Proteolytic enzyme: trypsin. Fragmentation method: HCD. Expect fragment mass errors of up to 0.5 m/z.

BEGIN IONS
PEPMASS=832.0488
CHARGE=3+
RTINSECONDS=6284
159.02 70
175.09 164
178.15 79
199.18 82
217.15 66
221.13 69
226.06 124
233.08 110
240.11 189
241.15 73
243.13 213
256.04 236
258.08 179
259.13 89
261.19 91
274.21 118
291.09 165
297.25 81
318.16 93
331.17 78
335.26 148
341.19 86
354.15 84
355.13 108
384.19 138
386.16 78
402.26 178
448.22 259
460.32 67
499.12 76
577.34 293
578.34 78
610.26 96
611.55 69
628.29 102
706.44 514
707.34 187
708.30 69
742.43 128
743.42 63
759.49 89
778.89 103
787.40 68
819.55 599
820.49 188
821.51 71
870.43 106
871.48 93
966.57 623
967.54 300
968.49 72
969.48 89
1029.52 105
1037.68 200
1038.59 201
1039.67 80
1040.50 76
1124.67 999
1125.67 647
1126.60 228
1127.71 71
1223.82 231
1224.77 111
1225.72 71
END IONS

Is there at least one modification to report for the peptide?
Yes, it is modified: carbamidomethylation on C8 and carbamidomethylation on C21.

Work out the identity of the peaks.
175.09: y1 +R, 335.26: y2 +C[Carbamidomethyl], 448.22: y3 +I, 577.34: y4 +E, 706.44: y5 +E, 819.55: y6 +L, 966.57: y7 +F, 1037.68: y8 +A, 1124.67: y9 +S, 1223.82: y10 +V, 274.21: b3 +GSE, 402.26: b4 +Q, 787.40: b8, 1029.52: b10 +LE, 384.19: b4-H2O, 610.26: b7-NH3, 578.34: y4 iso1, 707.34: y5 iso1, 820.49: y6 iso1, 967.54: y7 iso1, 1125.67: y9 iso1, 1224.77: y10 iso1

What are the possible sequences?
GSEQPAGC[Carbamidomethyl]LENQVSAFLEEIC[Carbamidomethyl]R - 99%

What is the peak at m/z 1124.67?
The ion at m/z 1124.67 is y9, corresponding to the last 9 residues (SAFLEEICR), charge 1+.

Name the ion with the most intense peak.
Peak at m/z 1124.67, assigned y9: the last 9 residues (SAFLEEICR), charge 1+.

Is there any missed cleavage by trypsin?
Zero.

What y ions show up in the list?
y1, y2, y3, y4, y5, y6, y7, y8, y9 and y10.